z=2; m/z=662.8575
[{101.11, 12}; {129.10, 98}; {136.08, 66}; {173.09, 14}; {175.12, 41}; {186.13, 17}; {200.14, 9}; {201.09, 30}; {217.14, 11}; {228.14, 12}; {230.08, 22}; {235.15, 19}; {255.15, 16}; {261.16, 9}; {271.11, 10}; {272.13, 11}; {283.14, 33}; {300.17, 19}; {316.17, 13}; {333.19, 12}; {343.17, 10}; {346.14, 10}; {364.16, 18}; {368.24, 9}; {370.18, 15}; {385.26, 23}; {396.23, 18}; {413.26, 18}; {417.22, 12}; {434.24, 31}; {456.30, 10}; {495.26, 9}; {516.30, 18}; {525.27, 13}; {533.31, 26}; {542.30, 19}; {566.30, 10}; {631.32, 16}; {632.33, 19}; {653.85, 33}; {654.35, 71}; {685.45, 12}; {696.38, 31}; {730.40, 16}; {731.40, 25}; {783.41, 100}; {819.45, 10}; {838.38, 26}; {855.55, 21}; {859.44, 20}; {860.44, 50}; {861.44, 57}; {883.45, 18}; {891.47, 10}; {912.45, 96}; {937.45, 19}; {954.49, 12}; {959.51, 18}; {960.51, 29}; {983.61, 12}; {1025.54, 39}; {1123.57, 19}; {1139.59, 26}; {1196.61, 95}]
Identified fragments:
mz,ion
175.12,y1
333.19,y3
434.24,y4
533.31,y5
696.38,y6
783.41,y7
912.45,y8
1025.54,y9
1139.59,y10
1196.61,y11
186.13,b2
300.17,b3
413.26,b4
542.30,b5
891.47,b8
316.17,y3-NH3
417.22,y4-NH3
283.14,b3-NH3
396.23,b4-NH3
525.27,b5-NH3
101.11,a1
385.26,a4
653.85,precursor-H2O++
654.35,precursor-NH3++
200.14,int(NL-CO)
228.14,int(NL)
136.08,imm(Y)
Likeliest peptide: KGNLESYVTSAR, 99%
Modified residues: none | Bond coverage: 10 of 11 | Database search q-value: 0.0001 | From protein: DEAD-box ATP-dependent RNA helicase CshA (cshA, A0A2X0QDV6) | Residues: 392-403
Likely also present: EAYVEVDQGGVR, 2+, precursor 661.33. Ions: b2 201.09, b3 364.16, y5 516.30, y6 631.32, y7 730.40, y8 859.44

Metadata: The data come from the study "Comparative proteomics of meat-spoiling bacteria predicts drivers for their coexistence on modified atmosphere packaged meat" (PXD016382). The sample: material: bacterial cells; medium: meat simulation medium; time: exponential growth phase. Enzyme: trypsin. Acquired on Q Exactive HF-X with HCD.